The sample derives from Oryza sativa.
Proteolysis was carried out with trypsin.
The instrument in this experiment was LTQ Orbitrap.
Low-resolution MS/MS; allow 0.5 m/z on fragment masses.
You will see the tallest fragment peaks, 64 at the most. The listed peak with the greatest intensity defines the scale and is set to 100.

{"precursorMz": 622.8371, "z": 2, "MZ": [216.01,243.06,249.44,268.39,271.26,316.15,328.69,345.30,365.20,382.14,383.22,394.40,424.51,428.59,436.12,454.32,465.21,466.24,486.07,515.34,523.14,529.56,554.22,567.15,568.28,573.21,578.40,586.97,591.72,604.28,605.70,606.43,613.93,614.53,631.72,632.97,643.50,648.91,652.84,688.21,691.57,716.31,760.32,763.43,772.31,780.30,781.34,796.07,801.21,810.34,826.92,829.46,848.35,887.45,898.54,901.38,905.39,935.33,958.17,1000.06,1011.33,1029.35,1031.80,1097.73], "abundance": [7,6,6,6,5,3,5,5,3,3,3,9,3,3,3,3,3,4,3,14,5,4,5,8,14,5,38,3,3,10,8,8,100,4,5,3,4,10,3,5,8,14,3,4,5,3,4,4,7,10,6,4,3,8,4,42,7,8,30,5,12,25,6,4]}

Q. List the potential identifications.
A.
- NTAGPLIIAC[+57.0215]SK: 0.99

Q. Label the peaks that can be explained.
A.
316.15,a4
465.21,y4
515.34,y10²⁺
554.22,b6
578.40,y5
613.93,prec-H2O²⁺
691.57,y6
763.43,b8-NH3
780.30,b8
901.38,y8
958.17,y9
1011.33,b10
1029.35,y10

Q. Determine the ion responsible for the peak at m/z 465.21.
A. m/z 465.21 is labelled y4, which refers to the last 4 residues (ACSK), charge 1+.

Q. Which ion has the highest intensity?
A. Assignment for m/z 613.93: prec-H2O²⁺, i.e. the whole peptide after loss of water.

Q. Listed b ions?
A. b6, b8 and b10.